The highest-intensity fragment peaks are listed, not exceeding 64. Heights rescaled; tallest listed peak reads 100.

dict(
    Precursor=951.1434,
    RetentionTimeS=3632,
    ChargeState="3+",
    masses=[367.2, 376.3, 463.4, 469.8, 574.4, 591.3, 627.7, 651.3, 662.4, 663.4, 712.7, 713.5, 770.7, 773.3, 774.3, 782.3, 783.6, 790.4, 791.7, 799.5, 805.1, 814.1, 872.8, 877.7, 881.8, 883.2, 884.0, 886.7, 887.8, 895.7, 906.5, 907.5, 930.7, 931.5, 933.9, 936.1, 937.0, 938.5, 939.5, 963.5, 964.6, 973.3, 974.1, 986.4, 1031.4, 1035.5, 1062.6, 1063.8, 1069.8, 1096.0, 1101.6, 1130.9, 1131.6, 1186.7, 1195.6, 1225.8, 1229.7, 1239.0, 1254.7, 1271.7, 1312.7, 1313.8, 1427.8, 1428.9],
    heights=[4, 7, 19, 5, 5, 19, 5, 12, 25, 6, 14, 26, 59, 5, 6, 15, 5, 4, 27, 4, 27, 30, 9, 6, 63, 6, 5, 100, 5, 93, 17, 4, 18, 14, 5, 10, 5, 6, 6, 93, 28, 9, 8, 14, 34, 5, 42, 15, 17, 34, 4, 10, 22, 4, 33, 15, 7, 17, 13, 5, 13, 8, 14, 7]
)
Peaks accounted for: y1 (376.3), y2 (463.4), y3 (591.3), y4 (662.4), y5 (791.7), y6 (906.5), y7 (963.5), y8 (1062.6), y9 (1225.8), y10 (1312.7), y11 (1427.8), y12++ (799.5), y16++ (986.4), y17++ (1035.5), b1 (367.2), b4 (651.3), b5 (782.3), b6 (881.8), b7 (938.5), b8 (1069.8), b10 (1254.7), b12++ (770.7), b13++ (814.1), b14++ (895.7), b16++ (973.3), b17++ (1031.4), b18++ (1096.0), b19++ (1130.9), b21++ (1239.0), y3-NH3 (574.4), y12-H2O++ (790.4), y14-H2O++ (883.2), b13-H2O++ (805.1), b14-H2O++ (886.7), b15-H2O++ (936.1), b21-H2O++ (1229.7), y4 M+1 (663.4), y6 M+1 (907.5), y7 M+1 (964.6), y8 M+1 (1063.8), y10 M+1 (1313.8), y11 M+1 (1428.9)
Proposed peptide: [+229.1629]-HQGVMVGMGQK[+42.0106]DSYVGDEAQSK[+229.1629]
ID confidence: 99%
Modified residues: a TMT 6/10/11-plex tag on the N-terminus, acetylation on K11 and a TMT 6/10/11-plex tag on K22 | Molecular formula: C115[13C]8H197N31[15N]2O40S2 | Calculated monoisotopic mass: 2850.4046 Da | Precursor mass error: +1.3 ppm | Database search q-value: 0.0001 | Order not shown by the fragments: Q2-V4, G9-Q10

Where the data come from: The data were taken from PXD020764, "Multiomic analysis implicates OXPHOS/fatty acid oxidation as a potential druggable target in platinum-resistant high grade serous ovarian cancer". Species sampled: Homo sapiens. Conditions of this sample: material: cells; health: high grade serous ovarian cancer; extract: acetyl-lysine peptide enrichment (acetylome); multiplexed conditions: cell line pairs (platinum-sensitive and resistant), carboplatin 8 h, 24 h or vehicle, plus bridge channel. Cleavage enzyme: trypsin. Which instrument and fragmentation? Orbitrap Fusion and CID. Fragment tolerance: 0.5 m/z.